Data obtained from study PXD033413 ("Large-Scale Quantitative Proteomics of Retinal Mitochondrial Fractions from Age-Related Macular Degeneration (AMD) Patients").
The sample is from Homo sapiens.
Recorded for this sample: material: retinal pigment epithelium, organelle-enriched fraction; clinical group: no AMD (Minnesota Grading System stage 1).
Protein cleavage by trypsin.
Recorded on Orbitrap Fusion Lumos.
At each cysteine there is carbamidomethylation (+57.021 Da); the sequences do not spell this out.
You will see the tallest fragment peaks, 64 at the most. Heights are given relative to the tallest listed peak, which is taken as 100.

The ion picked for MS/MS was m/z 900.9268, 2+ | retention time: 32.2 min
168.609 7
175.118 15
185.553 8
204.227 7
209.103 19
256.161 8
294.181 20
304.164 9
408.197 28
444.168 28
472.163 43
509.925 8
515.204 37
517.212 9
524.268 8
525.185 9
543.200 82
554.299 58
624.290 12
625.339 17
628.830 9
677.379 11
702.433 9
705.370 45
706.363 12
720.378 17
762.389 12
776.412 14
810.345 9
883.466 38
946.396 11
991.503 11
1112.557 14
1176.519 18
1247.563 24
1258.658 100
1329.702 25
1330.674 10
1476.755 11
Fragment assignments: 294.18 y2+, 554.30 y4+, 625.34 y5+, 762.39 y6+, 991.50 y8+, 1258.66 y11+, 1329.70 y12+, 472.16 b4+, 543.20 b5+, 810.35 b8+, 1176.52 b11+, 1247.56 b12+, 624.29 b12++, 525.19 b5-H2O+, 444.17 a4+, 515.20 a5+, 209.10 HA internal
Shortlist:
#1 SSCHAPAVTQHAPYFK | probable
Modifications: only the fixed ones; Theoretical neutral mass: 1799.8413 Da; Precursor error: -1.3 ppm; Share of listed intensity explained: 63%; Bond coverage: 7 of 15